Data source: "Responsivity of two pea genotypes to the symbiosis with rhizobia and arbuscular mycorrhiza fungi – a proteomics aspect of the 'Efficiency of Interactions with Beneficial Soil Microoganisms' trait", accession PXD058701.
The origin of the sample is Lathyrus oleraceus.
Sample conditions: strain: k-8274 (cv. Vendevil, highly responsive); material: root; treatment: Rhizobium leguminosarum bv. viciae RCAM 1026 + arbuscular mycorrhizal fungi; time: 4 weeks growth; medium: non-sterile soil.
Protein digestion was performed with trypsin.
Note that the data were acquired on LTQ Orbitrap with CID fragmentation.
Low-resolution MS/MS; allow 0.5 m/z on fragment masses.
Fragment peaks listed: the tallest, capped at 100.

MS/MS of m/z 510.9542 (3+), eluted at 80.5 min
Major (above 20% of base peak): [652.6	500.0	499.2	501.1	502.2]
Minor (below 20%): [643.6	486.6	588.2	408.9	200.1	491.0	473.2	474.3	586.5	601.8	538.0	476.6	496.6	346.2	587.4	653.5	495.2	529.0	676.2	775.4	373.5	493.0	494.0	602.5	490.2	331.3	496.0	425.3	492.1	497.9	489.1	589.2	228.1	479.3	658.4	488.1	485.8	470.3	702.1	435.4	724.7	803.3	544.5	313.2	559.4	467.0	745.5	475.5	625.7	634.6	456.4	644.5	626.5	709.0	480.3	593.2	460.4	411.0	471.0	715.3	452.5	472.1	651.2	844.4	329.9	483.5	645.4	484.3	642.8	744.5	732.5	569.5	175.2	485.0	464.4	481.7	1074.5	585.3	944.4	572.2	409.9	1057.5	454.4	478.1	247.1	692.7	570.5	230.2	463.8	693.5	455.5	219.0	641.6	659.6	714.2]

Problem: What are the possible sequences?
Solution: NITKEEASAIKAAGK
Match confidence: 0.99

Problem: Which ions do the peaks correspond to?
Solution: [(200.1, "a2"), (228.1, "b2"), (346.2, "y4"), (408.9, "y9²⁺"), (538.0, "y11²⁺"), (586.5, "b5"), (601.8, "y12²⁺"), (643.6, "y13-H2O²⁺"), (652.6, "y13²⁺"), (658.4, "y7"), (715.3, "b6"), (745.5, "y8"), (944.4, "b9")]

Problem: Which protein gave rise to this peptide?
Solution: 60S ribosomal protein L4 (KIW84_061902, A0A9D4W4E5, Pisum sativum), residues 365 to 379.

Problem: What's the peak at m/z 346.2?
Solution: For m/z 346.2, the assignment is y4: the last 4 residues (AAGK), charge 1+.

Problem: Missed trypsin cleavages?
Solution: The peptide has 2, after K4 and K11.